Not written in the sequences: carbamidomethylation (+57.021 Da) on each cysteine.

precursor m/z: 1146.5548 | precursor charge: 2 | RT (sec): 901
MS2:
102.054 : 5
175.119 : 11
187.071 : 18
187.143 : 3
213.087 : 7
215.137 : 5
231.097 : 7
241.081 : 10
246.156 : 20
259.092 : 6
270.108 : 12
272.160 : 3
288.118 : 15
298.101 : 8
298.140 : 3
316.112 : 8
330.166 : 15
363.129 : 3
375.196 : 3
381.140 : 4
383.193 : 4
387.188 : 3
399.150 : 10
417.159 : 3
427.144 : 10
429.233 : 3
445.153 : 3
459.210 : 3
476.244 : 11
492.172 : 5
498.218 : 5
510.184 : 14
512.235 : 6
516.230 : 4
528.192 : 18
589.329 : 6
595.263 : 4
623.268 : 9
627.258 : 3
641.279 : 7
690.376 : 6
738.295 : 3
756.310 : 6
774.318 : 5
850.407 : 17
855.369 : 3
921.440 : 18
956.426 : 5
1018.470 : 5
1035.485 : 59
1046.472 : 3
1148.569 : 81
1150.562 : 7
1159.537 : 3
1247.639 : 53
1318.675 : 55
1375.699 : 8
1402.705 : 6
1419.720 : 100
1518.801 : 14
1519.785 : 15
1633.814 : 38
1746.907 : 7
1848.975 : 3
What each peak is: 102.054 [a_1], 175.119 [y_1], 187.071 [int. EG], 187.143 [int. TL-CO], 215.137 [int. TL], 231.097 [a_2], 241.081 [b_2-H2O], 246.156 [y_2], 259.092 [b_2], 272.160 [int. VTA], 288.118 [a_3], 298.101 [b_3-H2O], 316.112 [b_3], 330.166 [int. TLD], 375.196 [y_3], 387.188 [int. DVTA], 417.159 [a_4], 427.144 [b_4-H2O], 429.233 [int. TLDV], 445.153 [b_4], 459.210 [int. ETLD], 476.244 [y_4], 528.192 [b_5-H2O], 589.329 [y_5], 641.279 [b_6-H2O], 690.376 [y_6], 756.310 [b_7-H2O], 774.318 [b_7], 850.407 [y_7], 855.369 [b_8-H2O], 921.440 [y_8], 956.426 [b_9-H2O], 1035.485 [y_9], 1148.569 [y_10], 1247.639 [y_11], 1318.675 [y_12], 1402.705 [y_13-NH3], 1419.720 [y_13], 1518.801 [y_14], 1633.814 [y_15], 1746.907 [y_16]
Suggested sequence: EEGETLDVTAVINACTLTEAR 99%
PTMs: only the fixed ones | Chemical formula: C94H158N26O38S | Calculated mass: 2291.0951 Da | Intensity explained: 83% | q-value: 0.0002 | Precursor neutral mass: 2291.095 Da

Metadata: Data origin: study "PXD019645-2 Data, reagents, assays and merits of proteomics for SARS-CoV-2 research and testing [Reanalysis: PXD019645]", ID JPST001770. Digestion enzyme: trypsin. Run on Orbitrap Fusion Lumos.